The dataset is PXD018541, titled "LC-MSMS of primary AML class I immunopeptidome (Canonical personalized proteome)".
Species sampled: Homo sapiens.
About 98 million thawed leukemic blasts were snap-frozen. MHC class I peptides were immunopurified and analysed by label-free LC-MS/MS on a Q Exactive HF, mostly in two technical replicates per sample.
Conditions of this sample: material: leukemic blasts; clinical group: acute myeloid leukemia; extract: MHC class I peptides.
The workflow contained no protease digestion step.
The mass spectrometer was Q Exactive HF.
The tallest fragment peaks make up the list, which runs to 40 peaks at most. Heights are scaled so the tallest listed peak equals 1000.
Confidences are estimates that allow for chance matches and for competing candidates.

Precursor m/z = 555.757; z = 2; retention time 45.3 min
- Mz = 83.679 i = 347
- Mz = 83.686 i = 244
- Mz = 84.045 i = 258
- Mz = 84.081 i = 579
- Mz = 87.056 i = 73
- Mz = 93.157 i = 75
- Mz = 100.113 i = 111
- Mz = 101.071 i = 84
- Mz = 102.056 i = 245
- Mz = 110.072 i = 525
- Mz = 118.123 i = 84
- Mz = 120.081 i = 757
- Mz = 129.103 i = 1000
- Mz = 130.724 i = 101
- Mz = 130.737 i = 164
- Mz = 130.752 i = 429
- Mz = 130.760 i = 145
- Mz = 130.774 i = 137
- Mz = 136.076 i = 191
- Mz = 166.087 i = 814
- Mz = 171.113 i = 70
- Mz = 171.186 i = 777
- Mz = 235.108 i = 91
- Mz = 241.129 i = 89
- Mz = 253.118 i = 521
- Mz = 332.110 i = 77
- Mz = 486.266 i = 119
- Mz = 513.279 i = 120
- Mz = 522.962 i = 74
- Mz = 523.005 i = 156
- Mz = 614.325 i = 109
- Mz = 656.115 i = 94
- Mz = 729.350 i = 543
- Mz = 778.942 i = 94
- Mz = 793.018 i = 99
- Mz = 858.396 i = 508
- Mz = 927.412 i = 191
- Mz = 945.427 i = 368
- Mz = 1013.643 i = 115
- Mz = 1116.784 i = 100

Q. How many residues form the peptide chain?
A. 9 amino acid residues.

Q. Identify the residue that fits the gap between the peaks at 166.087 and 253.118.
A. Difference 87.031, in line with serine (S) (residue mass 87.032).

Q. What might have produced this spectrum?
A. TRLDQDESF
Confidence: high, 99%
Not ruled out: -

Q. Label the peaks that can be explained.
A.
E-H2O immonium 84.045
Q immonium 101.071
E immonium 102.056
F immonium 120.081
y1+ 166.087
y2-H2O+ 235.108
b2-NH3+ 241.129
y2+ 253.118
int(DES) 332.110
b4+ 486.266
int(RLDQ) 513.279
b5+ 614.325
b6+ 729.350
b7+ 858.396
b8-H2O+ 927.412
b8+ 945.427

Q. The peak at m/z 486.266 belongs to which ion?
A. The identity of the m/z 486.266 peak is b4+: the first 4 residues (TRLD), charge 1+.

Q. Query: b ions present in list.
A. b4, b5, b6, b7 and b8.